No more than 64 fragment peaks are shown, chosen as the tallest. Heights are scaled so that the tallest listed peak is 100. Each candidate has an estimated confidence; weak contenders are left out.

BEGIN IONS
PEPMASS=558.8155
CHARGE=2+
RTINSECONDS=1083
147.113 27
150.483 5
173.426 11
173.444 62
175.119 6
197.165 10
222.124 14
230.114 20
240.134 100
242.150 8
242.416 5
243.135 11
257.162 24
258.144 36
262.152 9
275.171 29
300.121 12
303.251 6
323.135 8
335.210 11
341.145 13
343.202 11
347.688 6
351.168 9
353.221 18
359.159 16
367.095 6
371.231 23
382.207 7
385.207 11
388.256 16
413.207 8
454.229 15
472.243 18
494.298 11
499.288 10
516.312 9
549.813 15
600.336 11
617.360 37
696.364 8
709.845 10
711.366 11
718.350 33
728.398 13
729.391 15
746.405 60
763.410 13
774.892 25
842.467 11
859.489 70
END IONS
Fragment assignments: {"147.11": "y1", "275.17": "y2", "388.26": "y3", "516.31": "y4", "617.36": "y5", "746.41": "y6", "859.49": "y7", "494.30": "y8²⁺", "258.14": "b2", "371.23": "b3", "729.39": "b6", "842.47": "b7", "257.16": "y2-H2O", "499.29": "y4-NH3", "600.34": "y5-NH3", "728.40": "y6-H2O", "240.13": "b2-H2O", "353.22": "b3-H2O", "711.37": "b6-H2O", "549.81": "precursor-H2O²⁺", "230.11": "int(TQ)", "242.15": "int(QI)", "243.14": "int(IE)", "341.15": "int(ETQ-H2O)", "359.16": "int(ETQ)", "472.24": "int(IETQ)"}
Peptide candidates:
* EKIETQIQK: 99%
Mods: none
Calculated mass: 1115.6186 Da
Precursor error: -2.0 ppm
Cleavages seen: 8 of 8
Precursor neutral mass: 1115.616 Da
Order not fixed by the main ion series: none

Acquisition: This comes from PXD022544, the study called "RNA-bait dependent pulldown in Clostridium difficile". The sample analysed here came from Clostridioides difficile 630. Recorded for this sample: strain: 630; material: cell lysate; extract: RNA-bait pull-down eluate (streptavidin beads). The proteins underwent trypsin digestion. The mass spectrometer used was Orbitrap Fusion, with HCD as the fragmentation method.